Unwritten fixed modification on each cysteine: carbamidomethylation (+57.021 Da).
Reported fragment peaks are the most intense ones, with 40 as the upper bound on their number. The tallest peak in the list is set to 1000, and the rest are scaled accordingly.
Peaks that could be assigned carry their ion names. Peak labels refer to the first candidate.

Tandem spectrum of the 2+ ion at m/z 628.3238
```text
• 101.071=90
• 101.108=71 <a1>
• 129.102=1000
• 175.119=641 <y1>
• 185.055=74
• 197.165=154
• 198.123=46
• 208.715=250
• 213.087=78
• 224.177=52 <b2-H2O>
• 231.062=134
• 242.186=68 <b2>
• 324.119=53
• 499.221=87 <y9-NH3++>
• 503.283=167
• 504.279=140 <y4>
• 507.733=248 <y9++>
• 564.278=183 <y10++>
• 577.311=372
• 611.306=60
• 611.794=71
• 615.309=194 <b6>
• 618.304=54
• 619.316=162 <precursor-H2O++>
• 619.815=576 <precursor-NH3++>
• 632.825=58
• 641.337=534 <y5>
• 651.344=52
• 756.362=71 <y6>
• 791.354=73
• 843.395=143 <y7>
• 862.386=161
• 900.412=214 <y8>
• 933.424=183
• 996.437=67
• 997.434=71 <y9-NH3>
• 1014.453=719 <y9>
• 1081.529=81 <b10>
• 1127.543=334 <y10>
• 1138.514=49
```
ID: KLNGSDHTLDR
Chance of being right: 0.99
Also possible: none
Formula: C51H86N18O19; Mass error: +1.1 ppm; Explained intensity: 59%; Bond coverage: 8 of 10; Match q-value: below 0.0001; Source protein: Electron transfer flavoprotein subunit beta (RAM_08400, A0A9R0U750); Taxon: Amycolatopsis mediterranei; Observed mass: 1254.633 Da; Order taken from the database: T8-D10

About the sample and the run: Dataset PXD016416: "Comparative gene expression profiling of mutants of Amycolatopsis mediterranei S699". The sample was taken from Amycolatopsis mediterranei S699. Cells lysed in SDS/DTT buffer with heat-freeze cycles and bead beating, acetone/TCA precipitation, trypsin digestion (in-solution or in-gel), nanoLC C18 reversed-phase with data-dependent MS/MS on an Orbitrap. Conditions of this sample: material: cells. Peptides were produced with trypsin as the protease. For these measurements the instrument was Q Exactive.